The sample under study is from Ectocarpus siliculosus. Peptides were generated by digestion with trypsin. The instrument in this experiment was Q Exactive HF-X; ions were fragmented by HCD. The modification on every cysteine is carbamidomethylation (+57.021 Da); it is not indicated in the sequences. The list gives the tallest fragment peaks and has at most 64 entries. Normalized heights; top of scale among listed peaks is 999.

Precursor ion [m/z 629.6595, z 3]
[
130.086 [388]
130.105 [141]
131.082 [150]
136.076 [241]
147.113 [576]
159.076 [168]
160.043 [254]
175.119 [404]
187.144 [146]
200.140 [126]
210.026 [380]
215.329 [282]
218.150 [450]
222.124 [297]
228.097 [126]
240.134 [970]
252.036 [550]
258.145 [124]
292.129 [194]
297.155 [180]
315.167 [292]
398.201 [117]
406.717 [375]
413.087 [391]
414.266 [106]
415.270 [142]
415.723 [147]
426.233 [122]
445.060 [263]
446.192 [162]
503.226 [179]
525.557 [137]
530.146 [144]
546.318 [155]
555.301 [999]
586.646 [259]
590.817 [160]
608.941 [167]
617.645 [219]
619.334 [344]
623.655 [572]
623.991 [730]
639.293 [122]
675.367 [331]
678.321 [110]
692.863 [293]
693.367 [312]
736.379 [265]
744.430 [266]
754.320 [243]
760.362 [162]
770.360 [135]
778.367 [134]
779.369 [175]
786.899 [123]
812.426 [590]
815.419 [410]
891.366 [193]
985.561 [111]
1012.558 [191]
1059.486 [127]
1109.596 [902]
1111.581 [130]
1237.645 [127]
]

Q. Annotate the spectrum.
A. 130.086 y1-NH3, 131.082 internal-GT-CO, 147.113 y1, 159.076 internal-GT, 200.140 y2-H2O, 218.150 y2, 240.134 b2-H2O, 258.145 b2, 292.129 internal-SFG, 297.155 b3-H2O, 315.167 b3, 398.201 b4-H2O, 406.717 y7^2, 414.266 y4-H2O, 546.318 y5, 555.301 y10^2, 586.646 y17^3, 590.817 y11^2, 619.334 y12^2, 623.655 precursor-H2O^3, 623.991 precursor-NH3^3, 675.367 y6, 678.321 internal-PSLHEN, 692.863 y13^2, 693.367 y13^2+i, 736.379 y14^2, 760.362 b8-H2O, 770.360 b15-NH3^2, 778.367 b8, 786.899 y15^2, 812.426 y7, 815.419 y16^2, 1012.558 y9, 1109.596 y10, 1237.645 y12

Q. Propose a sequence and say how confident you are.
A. EKGTSFGAPSLHENTLAK
Match confidence: very high, 99%